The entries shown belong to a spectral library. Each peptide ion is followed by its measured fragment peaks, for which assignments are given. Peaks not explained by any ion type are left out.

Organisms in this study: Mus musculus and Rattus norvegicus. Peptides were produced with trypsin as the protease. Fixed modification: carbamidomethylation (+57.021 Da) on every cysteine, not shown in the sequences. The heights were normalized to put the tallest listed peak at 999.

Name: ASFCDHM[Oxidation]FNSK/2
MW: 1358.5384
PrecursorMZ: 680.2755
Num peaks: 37
110.07 70 imm H
120.08 999 imm F
129.10 348 y1-H2O
130.09 133 y1-NH3
131.08 191 a2
133.04 127 imm C(cam)
147.11 291 y1
159.08 155 b2
216.13 142 y2-H2O
234.14 608 y2
276.06 75 int. CD
288.13 240 b3-H2O
308.11 78 int. FC
348.19 150 y3
495.26 177 y4
495.70 142 y8-CH4SO^2
518.70 72 y8-H2O^2
527.70 173 y8^2
569.24 316 y9-CH4SO^2
578.29 161 y5-CH4SO
601.24 320 y9^2
601.74 101 y9^2 iso1
612.76 261 y10-CH4SO^2
642.29 140 y5
644.75 230 y10^2
648.27 672 prec-CH4SO^2
671.26 124 prec-H2O^2
715.35 154 y6-CH4SO
718.25 138 b6
779.35 160 y6
801.30 75 b7-CH4SO
830.38 167 y7-CH4SO
894.37 212 y7
990.41 206 y8-CH4SO
1054.40 196 y8
1062.41 76 b9-CH4SO
1137.48 97 y9-CH4SO
Estimated confidence: very high

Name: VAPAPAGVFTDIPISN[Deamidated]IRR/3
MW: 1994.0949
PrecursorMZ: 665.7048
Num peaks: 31
120.08 49 imm F
141.10 430 int. AP-CO
143.12 160 a2
169.10 379 int. AP
171.11 127 b2
175.12 100 y1
226.12 108 int. PAG
240.13 36 int. APA
268.17 94 b3
325.19 106 int. PAGV
337.19 26 int. APAP
339.20 36 b4
428.75 77 y7^2
444.31 75 y3
472.26 22 int. SN[Deamidated]IR
485.30 300 y8^2
493.27 27 int. PAPAGV
576.65 47 y16^3
593.33 66 y10^2
609.00 21 y17^3
646.37 20 y5
716.40 69 y12^2
744.91 396 y13^2
780.43 311 y14^2
819.95 39 y15-H2O^2
820.44 67 y15-NH3^2
828.95 999 y15^2
839.47 38 y7-NH3
864.48 158 y16^2
913.00 292 y17^2
969.59 83 y8
Estimated confidence: high